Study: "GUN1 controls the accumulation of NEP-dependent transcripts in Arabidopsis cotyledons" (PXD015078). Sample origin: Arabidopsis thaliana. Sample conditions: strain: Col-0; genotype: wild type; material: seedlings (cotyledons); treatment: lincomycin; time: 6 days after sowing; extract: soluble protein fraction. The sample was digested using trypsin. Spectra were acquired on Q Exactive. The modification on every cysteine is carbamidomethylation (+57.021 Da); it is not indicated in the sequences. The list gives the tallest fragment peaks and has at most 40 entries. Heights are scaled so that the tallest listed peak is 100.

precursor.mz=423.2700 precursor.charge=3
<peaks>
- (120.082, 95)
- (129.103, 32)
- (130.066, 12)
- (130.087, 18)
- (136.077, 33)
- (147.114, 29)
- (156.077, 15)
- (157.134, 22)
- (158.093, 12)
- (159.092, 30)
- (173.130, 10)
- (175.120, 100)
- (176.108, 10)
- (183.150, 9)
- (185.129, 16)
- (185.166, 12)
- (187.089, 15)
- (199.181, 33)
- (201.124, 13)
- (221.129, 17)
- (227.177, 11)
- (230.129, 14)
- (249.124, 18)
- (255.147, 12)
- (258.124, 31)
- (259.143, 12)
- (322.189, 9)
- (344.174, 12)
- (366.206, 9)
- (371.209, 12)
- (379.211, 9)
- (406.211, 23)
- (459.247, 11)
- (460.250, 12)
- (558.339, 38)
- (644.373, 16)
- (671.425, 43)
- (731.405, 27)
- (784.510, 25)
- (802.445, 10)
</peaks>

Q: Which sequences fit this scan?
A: ILAWIISARPK - high

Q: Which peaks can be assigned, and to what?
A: 671.425 -> y6+, 558.339 -> y5+, 199.181 -> a2+, 129.103 -> y1-H2O+, 159.092 -> W immonium, 147.114 -> y1+, 784.510 -> y7+, 130.087 -> y1-NH3+, 371.209 -> internal-LAW, 227.177 -> b2+

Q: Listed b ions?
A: b2.